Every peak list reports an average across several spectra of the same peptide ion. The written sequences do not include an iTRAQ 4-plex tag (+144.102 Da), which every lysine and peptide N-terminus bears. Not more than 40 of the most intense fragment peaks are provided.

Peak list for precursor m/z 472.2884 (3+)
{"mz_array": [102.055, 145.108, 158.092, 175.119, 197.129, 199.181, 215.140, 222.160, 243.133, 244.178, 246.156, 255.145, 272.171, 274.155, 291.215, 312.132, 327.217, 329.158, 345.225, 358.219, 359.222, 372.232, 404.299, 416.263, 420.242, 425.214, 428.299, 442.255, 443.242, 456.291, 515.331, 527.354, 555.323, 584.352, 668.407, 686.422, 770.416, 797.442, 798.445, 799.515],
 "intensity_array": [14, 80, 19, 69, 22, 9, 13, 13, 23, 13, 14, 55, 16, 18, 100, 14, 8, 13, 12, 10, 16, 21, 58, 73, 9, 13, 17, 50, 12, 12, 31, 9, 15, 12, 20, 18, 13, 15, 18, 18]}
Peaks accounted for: y1 at 291.22, y2 at 404.30, b1 at 244.18, b2 at 345.23, b3 at 416.26, b5 at 584.35, b7 at 770.42, y3-NH3 at 515.33, b2-H2O at 327.22, Imm-E at 102.06, whole tag at 145.11
Likeliest peptide: VTAPAGELQLK
P(correct): 99%
Runners-up: none in contention
Modified residues: only the fixed ones
Chemical formula: C58[13C]6H111N15[15N]2O18
Calculated monoisotopic mass: 1413.8435 Da
Bond coverage: 7 of 10
From protein: Ferredoxin-dependent glutamate synthase 1, chloroplastic/mitochondrial (GLU1, Q9ZNZ7)
Location: 1552-1562

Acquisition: Sample species: Arabidopsis thaliana. Fragmentation technique: HCD.